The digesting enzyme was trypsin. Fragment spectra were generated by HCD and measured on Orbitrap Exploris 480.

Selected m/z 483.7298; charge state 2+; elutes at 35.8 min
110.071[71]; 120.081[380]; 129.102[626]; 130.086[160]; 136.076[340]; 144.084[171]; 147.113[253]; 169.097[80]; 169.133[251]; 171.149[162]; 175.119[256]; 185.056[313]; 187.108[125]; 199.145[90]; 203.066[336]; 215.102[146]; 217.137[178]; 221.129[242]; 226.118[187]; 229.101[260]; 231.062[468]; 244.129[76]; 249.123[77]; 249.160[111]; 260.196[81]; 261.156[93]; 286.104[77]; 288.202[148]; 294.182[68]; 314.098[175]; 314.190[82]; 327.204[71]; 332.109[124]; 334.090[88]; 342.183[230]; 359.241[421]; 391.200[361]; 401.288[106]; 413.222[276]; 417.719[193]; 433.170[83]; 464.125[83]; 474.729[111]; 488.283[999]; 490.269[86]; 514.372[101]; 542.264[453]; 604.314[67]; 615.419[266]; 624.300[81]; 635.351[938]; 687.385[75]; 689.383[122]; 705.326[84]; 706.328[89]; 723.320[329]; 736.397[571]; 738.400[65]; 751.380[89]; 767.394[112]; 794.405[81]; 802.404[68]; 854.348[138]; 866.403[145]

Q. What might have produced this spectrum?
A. DDTFEALR (0.99)

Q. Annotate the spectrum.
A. 120.081 imm F | 175.119 y1 | 203.066 a2 | 231.062 b2 | 288.202 y2 | 314.098 b3-H2O | 332.109 b3 | 359.241 y3 | 474.729 precursor-H2O^2 | 488.283 y4 | 635.351 y5 | 736.397 y6

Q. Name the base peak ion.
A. You are looking at y4 at m/z 488.283, which corresponds to the last 4 residues (EALR), charge 1+.

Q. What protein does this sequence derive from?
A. Elongin-B (Elob, P62869), residues 82 to 89.